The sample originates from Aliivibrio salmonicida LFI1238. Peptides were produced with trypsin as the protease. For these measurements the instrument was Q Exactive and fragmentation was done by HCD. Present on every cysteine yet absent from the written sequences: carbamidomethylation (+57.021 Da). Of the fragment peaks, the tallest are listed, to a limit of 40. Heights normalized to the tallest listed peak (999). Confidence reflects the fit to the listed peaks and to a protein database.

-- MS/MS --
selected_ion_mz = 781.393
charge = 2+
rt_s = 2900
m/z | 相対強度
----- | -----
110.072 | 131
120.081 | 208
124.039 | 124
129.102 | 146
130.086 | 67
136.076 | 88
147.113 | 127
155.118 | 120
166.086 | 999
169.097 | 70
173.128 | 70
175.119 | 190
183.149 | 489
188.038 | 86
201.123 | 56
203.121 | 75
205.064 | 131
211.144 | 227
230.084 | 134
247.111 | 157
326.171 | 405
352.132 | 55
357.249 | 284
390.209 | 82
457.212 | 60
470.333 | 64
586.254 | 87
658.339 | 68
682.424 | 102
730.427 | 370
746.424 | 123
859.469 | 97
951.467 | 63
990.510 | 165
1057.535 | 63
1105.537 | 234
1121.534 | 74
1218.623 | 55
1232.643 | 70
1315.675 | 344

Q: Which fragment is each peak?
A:
- 326.171: internal-PLD
- 730.427: y6
- 1315.675: y11
- 1105.537: y9
- 175.119: y1
- 990.510: y8
- 247.111: b2
- 859.469: y7
- 586.254: internal-PLDME
- 658.339: y11 2+
- 457.212: internal-PLDM
- 1218.623: y10

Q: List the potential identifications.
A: VM[+15.9949]PLDMEPTMLLR (prob. 0.99)

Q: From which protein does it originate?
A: Na(+)-translocating NADH-quinone reductase subunit A (nqrA, B6EIC3), residues 383 to 395.

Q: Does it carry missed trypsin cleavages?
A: None.